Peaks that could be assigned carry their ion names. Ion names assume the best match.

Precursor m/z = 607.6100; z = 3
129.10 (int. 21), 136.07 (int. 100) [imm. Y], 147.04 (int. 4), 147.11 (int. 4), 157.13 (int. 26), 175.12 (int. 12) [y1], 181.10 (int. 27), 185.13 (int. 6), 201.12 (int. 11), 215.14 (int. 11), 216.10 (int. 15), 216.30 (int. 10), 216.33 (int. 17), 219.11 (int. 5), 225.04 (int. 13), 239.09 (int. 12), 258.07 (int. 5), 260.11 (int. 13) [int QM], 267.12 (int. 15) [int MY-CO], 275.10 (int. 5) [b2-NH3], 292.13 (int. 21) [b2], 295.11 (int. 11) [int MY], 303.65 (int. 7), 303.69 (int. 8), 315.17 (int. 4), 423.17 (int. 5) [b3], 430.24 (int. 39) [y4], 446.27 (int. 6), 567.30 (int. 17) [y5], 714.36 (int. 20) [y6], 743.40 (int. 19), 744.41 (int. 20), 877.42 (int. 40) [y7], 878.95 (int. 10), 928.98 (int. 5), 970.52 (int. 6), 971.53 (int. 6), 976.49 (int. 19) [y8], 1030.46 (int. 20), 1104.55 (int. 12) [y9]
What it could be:
- YQMYMQVYFHPASR (probable, 90%)
PTMs: none
Molecular formula: C84H117N21O21S2
Mass error: -5.1 ppm
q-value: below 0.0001
Observed mass: 1819.808 Da

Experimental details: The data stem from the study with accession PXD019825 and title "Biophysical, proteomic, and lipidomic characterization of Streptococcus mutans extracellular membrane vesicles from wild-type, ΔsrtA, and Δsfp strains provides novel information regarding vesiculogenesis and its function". Derived from Streptococcus mutans serotype C. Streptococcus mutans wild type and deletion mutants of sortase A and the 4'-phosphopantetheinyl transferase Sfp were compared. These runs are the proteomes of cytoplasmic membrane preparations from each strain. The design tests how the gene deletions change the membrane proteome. Conditions of this sample: material: cytoplasmic membrane; medium: Terleckyj defined medium; genotype: wild type. Digestion was done with trypsin. Source instrument: Q Exactive HF.